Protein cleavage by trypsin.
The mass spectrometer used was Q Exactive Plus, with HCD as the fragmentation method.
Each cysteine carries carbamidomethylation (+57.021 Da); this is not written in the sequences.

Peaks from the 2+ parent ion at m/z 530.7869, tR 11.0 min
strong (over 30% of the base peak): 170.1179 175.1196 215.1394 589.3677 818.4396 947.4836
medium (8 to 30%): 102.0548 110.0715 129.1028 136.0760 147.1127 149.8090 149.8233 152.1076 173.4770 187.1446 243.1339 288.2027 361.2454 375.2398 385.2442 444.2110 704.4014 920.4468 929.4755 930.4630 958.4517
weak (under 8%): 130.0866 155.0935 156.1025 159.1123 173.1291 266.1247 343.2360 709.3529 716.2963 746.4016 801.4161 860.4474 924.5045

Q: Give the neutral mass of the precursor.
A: Subtract 1.00728 from the m/z and multiply the result by 2: 1059.559 Da.

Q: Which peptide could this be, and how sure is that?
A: LENDK(hib)SIR
Confidence in the match: high
Could also be: n/a

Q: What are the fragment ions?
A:
- y6, 818.4396
- a2, 215.1394
- y7, 947.4836
- y4, 589.3677
- y1, 175.1196
- b2, 243.1339
- y5, 704.4014
- y3, 375.2398
- y7-NH3, 930.4630
- imm(E), 102.0548
- int. NDK(hib), 444.2110
- y7-H2O, 929.4755
- y2, 288.2027
- y6-NH3, 801.4161

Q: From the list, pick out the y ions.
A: y1, y2, y3, y4, y5, y6 and y7.

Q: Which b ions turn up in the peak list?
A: b2.